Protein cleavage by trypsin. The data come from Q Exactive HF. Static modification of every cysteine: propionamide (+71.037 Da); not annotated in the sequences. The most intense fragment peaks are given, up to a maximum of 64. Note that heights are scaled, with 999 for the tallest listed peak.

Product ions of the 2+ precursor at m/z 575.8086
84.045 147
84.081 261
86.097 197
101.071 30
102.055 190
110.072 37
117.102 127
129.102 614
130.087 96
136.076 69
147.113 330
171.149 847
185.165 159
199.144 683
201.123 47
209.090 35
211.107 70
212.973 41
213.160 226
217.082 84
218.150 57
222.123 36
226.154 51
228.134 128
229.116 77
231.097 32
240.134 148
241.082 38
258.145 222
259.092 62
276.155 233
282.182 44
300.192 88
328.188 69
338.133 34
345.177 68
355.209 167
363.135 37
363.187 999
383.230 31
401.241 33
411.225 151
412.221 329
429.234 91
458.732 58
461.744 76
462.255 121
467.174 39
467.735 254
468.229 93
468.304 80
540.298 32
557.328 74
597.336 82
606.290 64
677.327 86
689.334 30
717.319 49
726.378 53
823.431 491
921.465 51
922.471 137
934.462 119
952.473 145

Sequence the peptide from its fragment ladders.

The neutral mass calculated from the precursor m/z 575.8086 and charge 2+ is 1149.603 Da.

Beginning at water plus a proton (19.018), read the y ions from the C-terminus:
y1 147.113: +128.095 = K
y2 218.150: +71.037 = A
y3 355.209: +137.059 = H
y5 597.336: +242.127 = a gap (could be E + L/I, or K + N, in either order)
y6 726.378: +129.042 = E
y7 823.431: +97.053 = P
y8 952.473: +129.042 = E
Gap between the last y ion and the whole peptide (MH+): 198.14 = perhaps V + V

From the N-terminus, the b series, with one proton (1.007) as its origin:
b2 199.144: +198.137 = perhaps V + V
b3 328.188: +129.044 = E

Putting the steps together: {198.137}EPE{242.127}HAK. This is not a full sequence.

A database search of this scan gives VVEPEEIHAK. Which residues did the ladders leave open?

Gap 198.137 -> VV (198.137)
Gap 242.127 -> EI (242.127)
The whole peptide comes to 1149.603 Da, against 1149.603 measured.

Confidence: 99%
Peaks accounted for:
mz,ion
147.113,y1+
218.150,y2+
355.209,y3+
597.336,y5+
726.378,y6+
823.431,y7+
412.221,y7++
952.473,y8+
199.144,b2+
328.188,b3+
129.102,y1-H2O+
130.087,y1-NH3+
201.123,y2-NH3+
934.462,y8-H2O+
467.735,y8-H2O++
468.229,y8-NH3++
171.149,a2+
300.192,a3+
231.097,int. EE-CO
241.082,int. EE-H2O
259.092,int. EE
606.290,int. PEEIH
677.327,int. PEEIHA
84.045,immonium E-H2O
84.081,immonium K-NH3
86.097,immonium L/I
102.055,immonium E
110.072,immonium H